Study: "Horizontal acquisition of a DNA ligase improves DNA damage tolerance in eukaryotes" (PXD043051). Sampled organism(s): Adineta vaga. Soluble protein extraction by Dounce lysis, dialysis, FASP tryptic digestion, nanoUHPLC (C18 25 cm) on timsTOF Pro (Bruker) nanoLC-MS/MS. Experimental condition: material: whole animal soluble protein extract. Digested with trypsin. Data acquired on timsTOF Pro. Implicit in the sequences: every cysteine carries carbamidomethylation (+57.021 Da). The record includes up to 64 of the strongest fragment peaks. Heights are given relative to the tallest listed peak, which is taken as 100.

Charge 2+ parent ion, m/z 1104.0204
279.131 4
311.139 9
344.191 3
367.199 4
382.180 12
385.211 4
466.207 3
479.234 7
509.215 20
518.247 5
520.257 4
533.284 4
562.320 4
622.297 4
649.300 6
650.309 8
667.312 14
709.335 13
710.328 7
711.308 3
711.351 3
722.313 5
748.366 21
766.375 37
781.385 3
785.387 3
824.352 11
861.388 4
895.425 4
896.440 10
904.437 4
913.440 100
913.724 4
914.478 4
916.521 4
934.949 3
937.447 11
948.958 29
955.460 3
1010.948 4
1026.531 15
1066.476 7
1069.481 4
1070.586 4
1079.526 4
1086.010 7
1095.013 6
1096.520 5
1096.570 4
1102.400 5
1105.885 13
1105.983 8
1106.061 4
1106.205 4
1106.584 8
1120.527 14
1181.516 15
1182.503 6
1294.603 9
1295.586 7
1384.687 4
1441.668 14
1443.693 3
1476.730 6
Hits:
#1 FYAPSTVFIDEIDSLCSSR: confident
PTMs: only the fixed ones
Calculated monoisotopic mass: 2206.0252 Da
Mass error: +0.5 ppm
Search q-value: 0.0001
Protein: Katanin p60 ATPase-containing subunit A1 (KATNA1, A0A814G9X5)
Location: 313-331
Precursor neutral mass: 2206.026 Da
Assignments:
- 913.440: b8
- 766.375: b7
- 948.958: y17++
- 748.366: b7-H2O
- 509.215: y4
- 1026.531: b9
- 1181.516: y10
- 1441.668: y12
- 667.312: b6
- 709.335: y6
- 382.180: b3
- 824.352: y7
- 937.447: y8
- 1294.603: y11
- 311.139: b2
- 1066.476: y9
- 479.234: b4
- 1095.013: precursor-H2O++
- 649.300: b6-H2O
- 904.437: y16-H2O++
- 622.297: y5
- 895.425: b8-H2O
- 385.211: PSTV internal